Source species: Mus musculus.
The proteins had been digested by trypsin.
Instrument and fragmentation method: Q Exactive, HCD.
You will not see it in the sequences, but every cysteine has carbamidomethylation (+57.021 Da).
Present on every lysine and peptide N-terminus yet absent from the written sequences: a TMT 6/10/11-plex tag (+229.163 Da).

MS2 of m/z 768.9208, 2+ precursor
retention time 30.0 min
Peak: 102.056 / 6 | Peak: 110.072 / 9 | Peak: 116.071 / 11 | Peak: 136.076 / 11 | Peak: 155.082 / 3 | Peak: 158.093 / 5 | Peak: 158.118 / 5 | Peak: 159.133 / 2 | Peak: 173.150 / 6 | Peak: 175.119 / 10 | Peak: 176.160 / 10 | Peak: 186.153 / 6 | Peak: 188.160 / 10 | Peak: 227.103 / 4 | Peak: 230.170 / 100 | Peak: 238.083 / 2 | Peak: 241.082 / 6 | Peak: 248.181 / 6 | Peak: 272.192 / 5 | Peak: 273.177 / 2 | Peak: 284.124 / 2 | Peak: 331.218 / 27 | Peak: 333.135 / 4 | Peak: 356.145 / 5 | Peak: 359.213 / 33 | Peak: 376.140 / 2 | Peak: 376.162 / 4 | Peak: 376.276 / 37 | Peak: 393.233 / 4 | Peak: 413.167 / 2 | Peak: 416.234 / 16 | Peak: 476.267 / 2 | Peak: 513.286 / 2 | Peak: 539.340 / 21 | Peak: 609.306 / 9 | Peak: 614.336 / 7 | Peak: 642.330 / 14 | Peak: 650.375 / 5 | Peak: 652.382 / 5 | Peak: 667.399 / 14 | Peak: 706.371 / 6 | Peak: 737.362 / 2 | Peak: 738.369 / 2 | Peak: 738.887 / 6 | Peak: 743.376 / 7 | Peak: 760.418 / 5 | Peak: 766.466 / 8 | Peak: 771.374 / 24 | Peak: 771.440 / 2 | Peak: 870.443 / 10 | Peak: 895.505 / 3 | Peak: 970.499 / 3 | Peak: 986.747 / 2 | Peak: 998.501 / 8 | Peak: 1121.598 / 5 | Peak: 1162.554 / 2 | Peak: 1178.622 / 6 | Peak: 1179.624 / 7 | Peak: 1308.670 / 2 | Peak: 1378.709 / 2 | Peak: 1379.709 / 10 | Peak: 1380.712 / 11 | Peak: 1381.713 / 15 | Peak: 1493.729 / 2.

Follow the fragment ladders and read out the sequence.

Neutral precursor mass: 1535.827 Da, from m/z 768.9208 at charge 2+.

y series, read from the C-terminus, beginning at water plus a proton (19.018):
y1 376.276: +357.258 = K(+229.16)
y2 539.340: +163.064 = Y
y3 667.399: +128.059 = Q
y4 766.466: +99.067 = V
y5 895.505: +129.039 = E
y7 1121.598: +226.093 = a gap that could be E + P
y8 1178.622: +57.024 = G
MH+ exceeds the last y ion by 358.21, corresponding to E with the terminal +229.16

Start at 1.007 (a proton) and follow the b series from the N-terminus:
b1 359.213: +358.206 = E with the terminal +229.16
b2 416.234: +57.021 = G
b3 513.286: +97.052 = P
b4 642.330: +129.044 = E
b5 771.374: +129.044 = E
b6 870.443: +99.069 = V
b7 998.501: +128.058 = Q
MH+ - H2O - last b ion: 520.32 = a gap that could be K(+229.16) + Y

The peptide EGPEEVQYK is the match, with a theoretical mass of 1535.824 Da.

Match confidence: almost certain
Peak assignments: immonium E 102.056, immonium Y 136.076, internal GP 155.082, internal PE 227.103, whole tag 230.170, internal GPE 284.124, a1+ 331.218, internal PEE 356.145, b1+ 359.213, y1+ 376.276, internal GPEE 413.167, b2+ 416.234, b3+ 513.286, y2+ 539.340, a4+ 614.336, b4+ 642.330, y3-NH3+ 650.375, y3+ 667.399, a5+ 743.376, y4+ 766.466, b5+ 771.374, b6+ 870.443, y5+ 895.505, a7+ 970.499, b7+ 998.501, y7+ 1121.598, y8+ 1178.622, y8+ iso1 1179.624